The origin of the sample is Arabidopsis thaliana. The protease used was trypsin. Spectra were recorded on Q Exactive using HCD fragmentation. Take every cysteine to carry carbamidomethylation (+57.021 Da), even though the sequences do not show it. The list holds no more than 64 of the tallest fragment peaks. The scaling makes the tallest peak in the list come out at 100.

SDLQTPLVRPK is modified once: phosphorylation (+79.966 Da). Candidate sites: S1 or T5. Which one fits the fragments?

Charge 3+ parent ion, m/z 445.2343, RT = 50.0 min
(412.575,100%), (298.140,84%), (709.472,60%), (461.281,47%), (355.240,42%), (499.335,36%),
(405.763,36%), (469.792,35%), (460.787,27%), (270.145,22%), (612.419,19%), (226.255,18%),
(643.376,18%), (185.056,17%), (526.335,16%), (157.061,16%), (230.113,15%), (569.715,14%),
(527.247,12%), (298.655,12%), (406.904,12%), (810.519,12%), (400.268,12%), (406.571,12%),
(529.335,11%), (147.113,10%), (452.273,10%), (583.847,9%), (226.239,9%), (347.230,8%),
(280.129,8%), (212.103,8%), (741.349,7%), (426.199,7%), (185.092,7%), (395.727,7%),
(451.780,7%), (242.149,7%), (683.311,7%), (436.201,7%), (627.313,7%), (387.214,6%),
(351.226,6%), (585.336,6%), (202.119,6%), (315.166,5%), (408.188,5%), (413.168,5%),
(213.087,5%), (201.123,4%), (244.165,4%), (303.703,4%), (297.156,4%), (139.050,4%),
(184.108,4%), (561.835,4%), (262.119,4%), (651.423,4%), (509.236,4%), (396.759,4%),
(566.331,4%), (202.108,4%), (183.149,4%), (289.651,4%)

The modified site is S1, giving S(ph)DLQTPLVRPK. ion(s): y7++ at 405.763, y8++ at 469.792 and y9++ at 526.335 | fits: S1 | does not fit: T5.

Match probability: 0.99
Fragment annotation:
  147.113 y1
  185.056 b2-H3PO4
  202.119 int QT-CO
  212.103 int QT-H2O
  230.113 int QT
  242.149 int LQ
  244.165 y2
  298.140 b3-H3PO4
  351.226 y9+++
  355.240 y6++
  396.759 y7-H2O++
  400.268 y3
  405.763 y7++
  412.575 precursor-H3PO4+++
  426.199 b4-H3PO4
  460.787 y8-H2O++
  461.281 y8-NH3++
  469.792 y8++
  499.335 y4
  526.335 y9++
  527.247 b5-H3PO4
  583.847 y10++
  612.419 y5
  709.472 y6
  810.519 y7